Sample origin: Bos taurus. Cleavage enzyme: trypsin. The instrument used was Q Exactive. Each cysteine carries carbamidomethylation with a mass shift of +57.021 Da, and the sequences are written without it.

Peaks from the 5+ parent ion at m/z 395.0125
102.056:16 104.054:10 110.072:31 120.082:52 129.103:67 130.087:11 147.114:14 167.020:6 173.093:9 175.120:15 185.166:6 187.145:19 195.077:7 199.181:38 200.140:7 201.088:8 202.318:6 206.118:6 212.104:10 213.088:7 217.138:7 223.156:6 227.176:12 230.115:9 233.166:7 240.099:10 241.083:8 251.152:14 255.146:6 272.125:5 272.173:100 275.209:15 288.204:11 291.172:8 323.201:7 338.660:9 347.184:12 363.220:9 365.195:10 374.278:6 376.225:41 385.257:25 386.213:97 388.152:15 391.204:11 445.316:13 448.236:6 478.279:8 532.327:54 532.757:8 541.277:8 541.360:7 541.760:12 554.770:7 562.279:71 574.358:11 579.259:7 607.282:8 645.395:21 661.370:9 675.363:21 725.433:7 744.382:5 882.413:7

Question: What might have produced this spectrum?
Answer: HLNLEHHSNMIAEAVKK
Assignment confidence: confident
Alternative assignments: n/a

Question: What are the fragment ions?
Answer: 147.114 (y_1), 275.209 (y_2), 374.278 (y_3), 445.316 (y_4), 574.358 (y_5), 645.395 (y_6), 323.201 (y_6^2), 251.152 (b_2), 365.195 (b_3), 478.279 (b_4), 744.382 (b_6), 541.760 (b_9^2), 607.282 (b_10^2), 129.103 (y_1-H2O), 130.087 (y_1-NH3), 347.184 (b_3-H2O), 532.757 (b_9-H2O^2), 272.125 (internal AEA), 102.056 (Imm-E), 104.054 (Imm-M), 110.072 (Imm-H)